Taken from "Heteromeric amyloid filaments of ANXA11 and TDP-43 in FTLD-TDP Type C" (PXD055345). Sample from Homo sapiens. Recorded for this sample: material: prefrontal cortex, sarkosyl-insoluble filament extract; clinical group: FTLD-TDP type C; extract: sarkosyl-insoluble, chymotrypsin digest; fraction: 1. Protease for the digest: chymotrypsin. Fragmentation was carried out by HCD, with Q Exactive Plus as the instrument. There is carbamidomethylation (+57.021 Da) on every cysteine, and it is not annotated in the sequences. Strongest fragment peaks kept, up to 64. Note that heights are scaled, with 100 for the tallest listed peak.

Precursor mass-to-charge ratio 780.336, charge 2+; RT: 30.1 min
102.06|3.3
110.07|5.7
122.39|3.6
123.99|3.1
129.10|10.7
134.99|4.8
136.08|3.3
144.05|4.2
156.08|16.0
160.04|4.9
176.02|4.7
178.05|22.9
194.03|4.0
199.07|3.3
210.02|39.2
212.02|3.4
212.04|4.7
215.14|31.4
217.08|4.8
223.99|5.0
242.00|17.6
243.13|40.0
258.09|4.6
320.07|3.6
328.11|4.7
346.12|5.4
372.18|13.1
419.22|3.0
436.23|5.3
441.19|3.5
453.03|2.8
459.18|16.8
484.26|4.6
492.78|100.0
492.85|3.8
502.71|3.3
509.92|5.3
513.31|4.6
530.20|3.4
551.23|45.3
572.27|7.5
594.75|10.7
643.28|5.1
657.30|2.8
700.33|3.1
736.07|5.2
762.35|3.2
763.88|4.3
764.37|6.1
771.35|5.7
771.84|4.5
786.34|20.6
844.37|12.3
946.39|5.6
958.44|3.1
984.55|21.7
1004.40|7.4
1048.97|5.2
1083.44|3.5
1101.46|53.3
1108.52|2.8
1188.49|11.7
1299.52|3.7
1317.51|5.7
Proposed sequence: LEESPCGSQISSEH (prob. 99%)
Mods: only the fixed ones | Formula: C62H98N18O27S | Bond coverage: 9 of 13 | Source protein: WD repeat-containing protein 47 (WDR47, O94967) | Position in protein: 555-568 | Precursor neutral mass: 1558.657 Da | Order not fixed by the main ion series: L1-E2, G7-S8, S11-E13
Assigned peaks: {"imm E": 102.06, "imm H": 110.07, "y1": 156.08, "internal ES-H2O": 199.07, "a2": 215.14, "internal ES": 217.08, "b2": 243.13, "internal PC": 258.09, "internal EES-H2O": 328.11, "internal EES": 346.12, "b3": 372.18, "b4-H2O": 441.19, "y4": 459.18, "y9²⁺": 502.71, "internal PCGSQ": 530.20, "y10²⁺": 551.23, "y5": 572.27, "y11²⁺": 594.75, "internal PCGSQI": 643.28, "y6": 700.33, "y8": 844.37, "y9": 1004.40, "y10-H2O": 1083.44, "y10": 1101.46, "y11": 1188.49, "y12-H2O": 1299.52}